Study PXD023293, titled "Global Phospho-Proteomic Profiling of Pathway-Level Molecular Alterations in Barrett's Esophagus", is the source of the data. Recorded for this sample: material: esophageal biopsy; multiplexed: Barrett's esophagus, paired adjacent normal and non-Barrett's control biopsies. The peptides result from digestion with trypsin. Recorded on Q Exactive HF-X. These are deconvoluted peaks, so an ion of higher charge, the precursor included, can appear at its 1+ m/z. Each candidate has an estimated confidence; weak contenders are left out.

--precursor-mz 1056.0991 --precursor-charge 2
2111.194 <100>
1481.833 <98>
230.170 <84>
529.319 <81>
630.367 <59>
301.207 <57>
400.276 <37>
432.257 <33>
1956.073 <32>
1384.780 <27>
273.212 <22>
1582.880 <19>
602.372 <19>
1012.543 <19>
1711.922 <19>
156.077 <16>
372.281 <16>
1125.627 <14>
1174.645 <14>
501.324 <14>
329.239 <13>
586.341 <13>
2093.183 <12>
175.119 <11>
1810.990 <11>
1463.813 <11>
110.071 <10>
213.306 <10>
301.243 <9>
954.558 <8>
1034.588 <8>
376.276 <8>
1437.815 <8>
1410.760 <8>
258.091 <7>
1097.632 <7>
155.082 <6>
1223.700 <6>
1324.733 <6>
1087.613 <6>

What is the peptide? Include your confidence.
{"[+229.1629]-AVETPPLSSVNLLEGLSR": 0.99}

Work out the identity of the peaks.
175.12 = y1, 230.17 = cleaved tag, 273.21 = a1, 301.21 = b1, 372.28 = a2, 400.28 = b2, 432.26 = y4, 501.32 = a3, 529.32 = b3, 602.37 = a4, 630.37 = b4, 1087.61 = y10, 1174.65 = y11, 1324.73 = b11, 1384.78 = y13, 1437.82 = b12, 1463.81 = y14-H2O, 1481.83 = y14, 1582.88 = y15, 1711.92 = y16, 1810.99 = y17, 2111.19 = prec

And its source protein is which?
GTPase-activating protein and VPS9 domain-containing protein 1 (GAPVD1, Q14C86), residues 387 to 404.

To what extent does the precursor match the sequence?
Using the theoretical m/z of 1056.0991, one obtains an error of 0.0 ppm.

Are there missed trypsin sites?
Missed sites: 0.